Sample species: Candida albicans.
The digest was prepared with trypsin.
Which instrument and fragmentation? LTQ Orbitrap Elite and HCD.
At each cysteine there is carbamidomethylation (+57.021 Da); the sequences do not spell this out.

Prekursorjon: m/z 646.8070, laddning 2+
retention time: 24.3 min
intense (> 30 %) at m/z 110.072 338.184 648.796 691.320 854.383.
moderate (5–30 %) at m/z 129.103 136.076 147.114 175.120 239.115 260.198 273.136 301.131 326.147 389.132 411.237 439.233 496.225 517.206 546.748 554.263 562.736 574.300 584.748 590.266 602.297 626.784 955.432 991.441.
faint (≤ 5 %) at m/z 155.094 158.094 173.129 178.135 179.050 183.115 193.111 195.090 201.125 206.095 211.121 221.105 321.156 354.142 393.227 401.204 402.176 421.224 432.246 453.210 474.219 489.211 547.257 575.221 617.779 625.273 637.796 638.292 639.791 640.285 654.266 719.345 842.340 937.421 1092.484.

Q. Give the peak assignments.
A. immonium H 110.07, immonium Y 136.08, y1-17 158.09, a2 173.13, y1 175.12, b2-18 183.12, b2 201.13, int(TH-28) 211.12, int(TH-18) 221.11, int(TH) 239.12, int(HY-28) 273.14, int(HY) 301.13, y2-17 321.16, int(STH) 326.15, y2 338.18, int(HTD) 354.14, int(THY) 402.18, a4 411.24, b4-18 421.22, b4 439.23, y3 453.21, int(STHY) 489.21, y7(2+) 496.23, int(YHTD) 517.21, y8(2+) 546.75, y4 554.26, a5 574.30, y9(2+) 590.27, b5 602.30, precursor-18(2+) 637.80, precursor-17(2+) 638.29, y5 691.32, y6 854.38, b8-18 937.42, b8 955.43, y7 991.44, y8 1092.48

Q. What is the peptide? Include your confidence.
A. ISTHYHTDYR
Certainty: very strong, 99%

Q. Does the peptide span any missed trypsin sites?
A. The peptide contains none.